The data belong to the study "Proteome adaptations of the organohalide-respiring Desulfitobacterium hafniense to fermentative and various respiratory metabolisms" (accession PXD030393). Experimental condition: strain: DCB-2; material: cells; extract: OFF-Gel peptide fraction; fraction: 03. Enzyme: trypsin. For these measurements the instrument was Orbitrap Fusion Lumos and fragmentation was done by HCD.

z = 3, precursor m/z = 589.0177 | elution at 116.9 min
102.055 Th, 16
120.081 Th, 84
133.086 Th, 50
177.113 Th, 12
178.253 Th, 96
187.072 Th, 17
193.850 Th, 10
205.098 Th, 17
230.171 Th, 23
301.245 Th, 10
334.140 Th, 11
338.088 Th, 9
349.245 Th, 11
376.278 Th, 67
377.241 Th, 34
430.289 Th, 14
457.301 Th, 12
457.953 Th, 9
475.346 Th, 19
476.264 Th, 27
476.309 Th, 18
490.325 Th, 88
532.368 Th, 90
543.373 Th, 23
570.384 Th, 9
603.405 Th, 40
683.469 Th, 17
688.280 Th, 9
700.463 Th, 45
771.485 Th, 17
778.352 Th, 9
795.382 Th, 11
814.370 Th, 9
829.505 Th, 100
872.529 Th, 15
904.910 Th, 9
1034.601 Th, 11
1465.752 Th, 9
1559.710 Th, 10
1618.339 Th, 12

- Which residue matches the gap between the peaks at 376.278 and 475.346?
  A gap of 99.068 fits valine (V), residue mass 99.068.

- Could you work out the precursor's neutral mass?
  Mass (neutral) 1764.031 Da, computed as (m/z − 1.00728) × 3.

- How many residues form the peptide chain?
  Its length is 12 residues.

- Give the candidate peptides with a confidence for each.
  * (tmt)-FLPLEFGEAGVK(tmt)	99%

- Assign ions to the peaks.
  376.278,y1
475.346,y2
532.368,y3
603.405,y4
377.241,b1
490.325,b2
700.463,b4
829.505,b5
349.245,a1
187.072,int. GE
205.098,int. FG
334.140,int. EFG
102.055,immonium E
120.081,immonium F
230.171,whole tag